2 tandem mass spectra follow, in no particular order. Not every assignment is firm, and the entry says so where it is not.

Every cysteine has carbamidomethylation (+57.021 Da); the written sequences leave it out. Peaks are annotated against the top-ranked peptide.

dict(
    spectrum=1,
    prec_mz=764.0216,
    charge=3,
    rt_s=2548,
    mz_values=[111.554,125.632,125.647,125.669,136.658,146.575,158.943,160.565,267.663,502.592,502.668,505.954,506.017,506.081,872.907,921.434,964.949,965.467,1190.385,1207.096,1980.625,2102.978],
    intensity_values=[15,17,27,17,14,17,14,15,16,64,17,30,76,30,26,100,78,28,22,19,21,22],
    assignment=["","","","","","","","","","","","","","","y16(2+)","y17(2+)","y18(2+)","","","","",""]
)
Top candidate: MTQSPSSFSASTGDRVTITCR via the M+1 peak (uncertain, 60%)
Measured neutral mass: 2289.043 Da (M+1 peak)

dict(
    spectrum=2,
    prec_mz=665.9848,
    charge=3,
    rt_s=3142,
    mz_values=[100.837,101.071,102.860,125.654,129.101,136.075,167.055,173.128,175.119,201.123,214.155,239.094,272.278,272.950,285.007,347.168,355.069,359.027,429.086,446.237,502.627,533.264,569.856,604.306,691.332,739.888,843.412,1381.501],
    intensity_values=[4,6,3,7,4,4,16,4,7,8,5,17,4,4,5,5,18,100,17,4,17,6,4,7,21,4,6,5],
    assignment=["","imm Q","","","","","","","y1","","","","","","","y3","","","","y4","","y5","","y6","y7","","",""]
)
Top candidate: CAIQMTQSPSSLSASVGDR via the M+1 peak (probable, 90%)
Theoretical neutral mass: 1993.9197 Da | Matched intensity: 18% | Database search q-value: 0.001 | Measured neutral mass: 1994.933 Da (M+1 peak)

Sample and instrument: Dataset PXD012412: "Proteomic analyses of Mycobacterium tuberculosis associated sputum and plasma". Organisms in this study: Mycobacterium tuberculosis and Homo sapiens. Recorded for this sample: extract: FASP tryptic digest. The proteins underwent trypsin digestion. The measurements used Q Exactive as the mass spectrometer and HCD for fragmentation.